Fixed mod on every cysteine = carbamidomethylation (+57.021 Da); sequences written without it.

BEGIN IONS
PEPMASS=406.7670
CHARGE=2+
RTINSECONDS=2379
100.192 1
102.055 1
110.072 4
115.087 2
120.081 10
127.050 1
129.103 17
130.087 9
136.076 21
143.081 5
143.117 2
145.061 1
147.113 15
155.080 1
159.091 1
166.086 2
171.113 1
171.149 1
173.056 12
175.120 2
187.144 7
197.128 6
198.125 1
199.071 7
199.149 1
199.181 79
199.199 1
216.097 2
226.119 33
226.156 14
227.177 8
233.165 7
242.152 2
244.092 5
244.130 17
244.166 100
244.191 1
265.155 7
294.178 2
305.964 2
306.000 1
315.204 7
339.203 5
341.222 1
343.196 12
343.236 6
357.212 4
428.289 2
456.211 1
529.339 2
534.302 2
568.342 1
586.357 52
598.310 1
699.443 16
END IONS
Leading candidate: IIGSVVPK (confidence 99%)
PTMs: none | Chemical formula: C38H69N9O10 | Calculated mass: 811.5167 Da | Error: +3.3 ppm | Matched intensity: 73% | Cleavages seen: 6 of 7 | Protein: Selenide, water dikinase (selD, Q182I1) | Protein positions: 333-340 | Precursor neutral mass: 811.519 Da
Fragment matches: 127.05 (GS-H2O internal), 129.10 (y1-H2O), 130.09 (y1-NH3), 143.12 (IG-CO internal), 145.06 (GS internal), 147.11 (y1), 171.11 (IG internal), 197.13 (VP internal), 199.18 (a2), 226.12 (GSV-H2O internal), 226.16 (y2-H2O), 227.18 (b2), 244.13 (GSV internal), 244.17 (y2), 341.22 (y7-H2O++), 343.24 (y3), 357.21 (IGSV internal), 529.34 (y5), 568.34 (y6-H2O), 586.36 (y6), 699.44 (y7)

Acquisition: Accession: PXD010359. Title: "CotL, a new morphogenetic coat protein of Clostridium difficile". The sample under study is from Clostridioides difficile 630. Conditions of this sample: strain: 630; material: spores; extract: total spore proteins, urea 8 M. The enzyme used for digestion was trypsin. Precursors were fragmented using HCD; instrument: Q Exactive HF.